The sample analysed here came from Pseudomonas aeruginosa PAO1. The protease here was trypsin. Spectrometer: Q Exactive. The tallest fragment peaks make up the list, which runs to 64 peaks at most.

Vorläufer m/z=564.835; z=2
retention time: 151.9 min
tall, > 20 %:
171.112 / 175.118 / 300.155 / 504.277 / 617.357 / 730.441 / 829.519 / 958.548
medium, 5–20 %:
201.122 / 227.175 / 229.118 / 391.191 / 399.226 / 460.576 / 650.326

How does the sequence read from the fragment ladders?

Charge 2+ and m/z 564.835 put the neutral mass of the precursor at 1127.655 Da.

The y series goes from the C-terminus, and its starting value is water plus a proton (19.018):
y1 175.118: +156.100 = R
y3 391.191: +216.073 = a gap that fits D + T, or E + S (order open)
y4 504.277: +113.086 = L/I
y5 617.357: +113.080 = L/I
y6 730.441: +113.084 = L/I
y7 829.519: +99.078 = V
y8 958.548: +129.029 = E
What is left from the last y ion to MH+: 170.11 = a gap that fits A + V, or G + L/I (order open)

b ions, from the N-terminus, starting at a proton (1.007):
b2 171.112: +170.105 = a gap that fits A + V, or G + L/I (order open)
b3 300.155: +129.043 = E
b4 399.226: +99.071 = V

Reading, N- to C-terminus: [gap 170.105]EVLLL[gap 216.073]R (unresolved stretches are given as masses). Any L could be I.

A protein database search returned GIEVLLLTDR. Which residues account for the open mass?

GI accounts for the 170.105 gap (calc. 170.106).
TD accounts for the 216.073 gap (calc. 216.075).
Calculated mass 1127.655 Da; observed 1127.655 Da.

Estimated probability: 99%
Annotation: 175.118 y1 | 391.191 y3 | 504.277 y4 | 617.357 y5 | 730.441 y6 | 829.519 y7 | 958.548 y8 | 171.112 b2 | 300.155 b3 | 399.226 b4 | 201.122 EV-CO internal | 227.175 LL internal | 229.118 EV internal